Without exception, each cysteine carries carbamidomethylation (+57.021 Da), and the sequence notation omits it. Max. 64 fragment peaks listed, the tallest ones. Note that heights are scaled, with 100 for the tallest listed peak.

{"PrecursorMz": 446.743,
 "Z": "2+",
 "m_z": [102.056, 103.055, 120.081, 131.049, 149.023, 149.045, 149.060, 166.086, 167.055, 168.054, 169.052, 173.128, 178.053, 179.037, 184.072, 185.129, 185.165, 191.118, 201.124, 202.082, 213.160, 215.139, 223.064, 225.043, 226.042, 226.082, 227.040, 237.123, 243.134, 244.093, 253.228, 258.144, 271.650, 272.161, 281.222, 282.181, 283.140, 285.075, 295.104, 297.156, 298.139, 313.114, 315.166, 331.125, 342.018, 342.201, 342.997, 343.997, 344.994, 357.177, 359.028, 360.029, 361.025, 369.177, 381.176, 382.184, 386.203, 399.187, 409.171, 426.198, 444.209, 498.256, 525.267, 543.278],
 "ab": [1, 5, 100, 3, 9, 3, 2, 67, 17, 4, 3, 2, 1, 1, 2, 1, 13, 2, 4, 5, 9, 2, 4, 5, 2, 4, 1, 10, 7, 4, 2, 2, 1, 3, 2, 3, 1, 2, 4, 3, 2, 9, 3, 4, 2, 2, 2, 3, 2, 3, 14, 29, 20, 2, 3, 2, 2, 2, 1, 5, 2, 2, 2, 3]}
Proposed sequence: VLENSLAF
ID confidence: 0.95
Lower-ranked matches: none
Mods: none
Formula: C41H65N9O13
Monoisotopic mass: 891.4702 Da
Backbone bonds with an ion: 5 of 7
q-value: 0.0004
Protein match: Alpha-2u globulin (Mup4l4, F7EMS3)
Protein positions: 66-73
Cleavage: one end was not made by the enzyme
Order not shown by the fragments: V1-L2, N4-S5
Annotated peaks: 166.09 -> y1, 237.12 -> y2, 213.16 -> b2, 342.20 -> b3, 543.28 -> b5, 525.27 -> b5-H2O, 185.17 -> a2, 173.13 -> SL-CO internal, 184.07 -> NS-H2O internal, 185.13 -> LA internal, 201.12 -> SL internal, 202.08 -> NS internal, 215.14 -> LE-CO internal, 226.08 -> EN-H2O internal, 243.13 -> LE internal, 244.09 -> EN internal, 272.16 -> SLA internal, 297.16 -> NSL-H2O internal, 313.11 -> ENS-H2O internal, 315.17 -> NSL internal, 331.13 -> ENS internal, 357.18 -> LEN internal, 386.20 -> NSLA internal, 444.21 -> LENS internal, 102.06 -> imm E, 120.08 -> imm F

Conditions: This sample is of Rattus norvegicus origin. Enzyme used for proteolysis: trypsin.